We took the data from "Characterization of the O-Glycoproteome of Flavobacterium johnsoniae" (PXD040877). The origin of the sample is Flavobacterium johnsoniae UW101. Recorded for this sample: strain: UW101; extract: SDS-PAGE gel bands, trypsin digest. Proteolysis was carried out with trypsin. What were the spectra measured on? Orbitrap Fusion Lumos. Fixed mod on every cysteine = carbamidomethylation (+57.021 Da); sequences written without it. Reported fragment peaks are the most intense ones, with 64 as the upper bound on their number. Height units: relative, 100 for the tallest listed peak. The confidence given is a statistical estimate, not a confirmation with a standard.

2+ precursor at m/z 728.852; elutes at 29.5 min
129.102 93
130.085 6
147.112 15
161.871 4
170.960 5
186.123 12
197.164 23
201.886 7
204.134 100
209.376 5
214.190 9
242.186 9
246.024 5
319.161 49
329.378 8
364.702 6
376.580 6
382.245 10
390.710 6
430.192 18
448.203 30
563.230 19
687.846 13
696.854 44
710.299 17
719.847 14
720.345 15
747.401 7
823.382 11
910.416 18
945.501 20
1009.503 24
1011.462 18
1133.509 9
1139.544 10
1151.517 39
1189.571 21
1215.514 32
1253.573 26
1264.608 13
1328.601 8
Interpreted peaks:
147.11,y1 +K
204.13,y2 +G
319.16,y3 +N[Deamidated]
448.20,y4 +E
563.23,y5 +D
710.30,y6 +F
823.38,y7 +I
910.42,y8 +S
1011.46,y9 +T
1215.51,y11 +GM[Oxidation]
1328.60,y12 +I
242.19,b2 +KI
747.40,b7
1009.50,b9 +FD
1253.57,b11 +EN[Deamidated]
129.10,y1-H2O
130.09,y1-NH3
186.12,y2-H2O
430.19,y4-H2O
1151.52,y11-CH4SO
1264.61,y12-CH4SO
382.25,b4-CH4SO
945.50,b9-CH4SO
1189.57,b11-CH4SO
214.19,a2
696.85,precursor-CH4SO++
719.85,precursor-H2O++
720.35,precursor-NH3++
Proposed peptides:
#1 KIGM[Oxidation]TSIFDEN[Deamidated]GK | 0.99
PTMs: oxidation on M4 and deamidation on N11
Chemical formula: C62H101N15O23S
Monoisotopic mass: 1455.6915 Da
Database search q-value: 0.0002
Protein match: Large ribosomal subunit protein uL3 (rplC, A5FMY1)
Residues: 8-20
Organism: Flavobacterium johnsoniae
Neutral mass: 1455.689 Da